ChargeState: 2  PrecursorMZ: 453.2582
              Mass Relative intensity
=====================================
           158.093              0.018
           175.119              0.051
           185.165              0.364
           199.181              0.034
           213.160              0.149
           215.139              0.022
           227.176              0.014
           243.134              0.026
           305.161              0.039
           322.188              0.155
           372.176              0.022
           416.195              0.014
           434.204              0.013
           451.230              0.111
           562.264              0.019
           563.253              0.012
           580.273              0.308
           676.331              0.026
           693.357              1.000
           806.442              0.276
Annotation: 175.119 -> y(1) +R | 322.188 -> y(2) +F | 451.230 -> y(3) +E | 580.273 -> y(4) +E | 693.357 -> y(5) +L | 806.442 -> y(6) +L | 213.160 -> b(2) +VL | 158.093 -> y(1)-NH3 | 305.161 -> y(2)-NH3 | 434.204 -> y(3)-NH3 | 562.264 -> y(4)-H2O | 676.331 -> y(5)-NH3 | 185.165 -> a(2) | 199.181 -> internal LL-CO | 215.139 -> internal LE-CO | 227.176 -> internal LL | 243.134 -> internal LE | 372.176 -> internal LEE
Likeliest peptide: VLLEEFR
Confidence in the match: 99%
Elemental formula: C42H68N10O12
Precursor error: +0.0 ppm
Matched intensity: 99%
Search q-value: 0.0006
Source protein: DNA-directed RNA polymerases I and III subunit RPAC1 (LOC113504882, A0A7E5WSQ2)
Residues: 10-16
Order not fixed by the main ion series: none

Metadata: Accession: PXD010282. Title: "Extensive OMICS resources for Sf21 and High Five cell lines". Species in the dataset: Spodoptera frugiperda and Trichoplusia ni. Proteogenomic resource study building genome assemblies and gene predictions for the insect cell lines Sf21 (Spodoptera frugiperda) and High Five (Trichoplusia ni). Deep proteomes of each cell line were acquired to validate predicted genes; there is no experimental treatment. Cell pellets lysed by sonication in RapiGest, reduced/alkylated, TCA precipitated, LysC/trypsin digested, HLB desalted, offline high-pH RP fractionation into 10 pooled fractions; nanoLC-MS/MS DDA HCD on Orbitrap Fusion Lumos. Sample details: strain: High Five; material: cells; extract: tryptic peptides, high pH reversed-phase prefractionated; method: MaxQuant Andromeda peak list, HCD FTMS. Digestion protease: trypsin. Note that fragments of known charge are reported as if singly charged.